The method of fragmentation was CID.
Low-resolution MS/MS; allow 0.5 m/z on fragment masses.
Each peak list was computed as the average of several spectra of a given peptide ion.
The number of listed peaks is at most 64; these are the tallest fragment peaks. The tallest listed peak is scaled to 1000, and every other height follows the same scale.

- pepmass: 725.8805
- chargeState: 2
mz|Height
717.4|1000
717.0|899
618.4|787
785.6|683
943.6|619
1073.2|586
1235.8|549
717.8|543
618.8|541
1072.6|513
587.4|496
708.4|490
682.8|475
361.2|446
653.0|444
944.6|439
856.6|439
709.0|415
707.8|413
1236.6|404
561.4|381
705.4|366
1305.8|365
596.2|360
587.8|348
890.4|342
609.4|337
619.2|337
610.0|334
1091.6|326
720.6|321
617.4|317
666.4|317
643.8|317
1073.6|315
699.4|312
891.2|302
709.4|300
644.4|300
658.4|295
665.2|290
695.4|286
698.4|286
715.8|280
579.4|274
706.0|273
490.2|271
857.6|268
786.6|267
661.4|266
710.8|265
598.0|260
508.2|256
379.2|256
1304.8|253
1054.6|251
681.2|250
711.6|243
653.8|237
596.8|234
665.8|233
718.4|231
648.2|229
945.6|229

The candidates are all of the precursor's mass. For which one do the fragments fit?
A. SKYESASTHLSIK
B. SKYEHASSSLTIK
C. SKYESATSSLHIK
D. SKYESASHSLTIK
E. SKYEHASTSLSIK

Answer: D
Compare the matched b and y ions: 14 for A, 14 for B, 14 for C, 17 for D and 11 for E.

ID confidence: firm, 99%
Fragment annotation: 717.0 [prec-H2O++], 618.4 [y(11)++], 785.6 [y(7)], 943.6 [y(9)], 1235.8 [y(11)], 1072.6 [y(10)], 361.2 [y(3) or b(3)-H2O], 944.6 [y(9) M+1], 856.6 [y(8)], 561.4 [y(5)], 890.4 [b(8)], 666.4 [b(6)], 698.4 [y(6)], 490.2 [b(4)-H2O], 857.6 [y(8) M+1], 786.6 [y(7) M+1], 508.2 [b(4)], 379.2 [b(3)], 1304.8 [b(12)], 1054.6 [y(10)-H2O]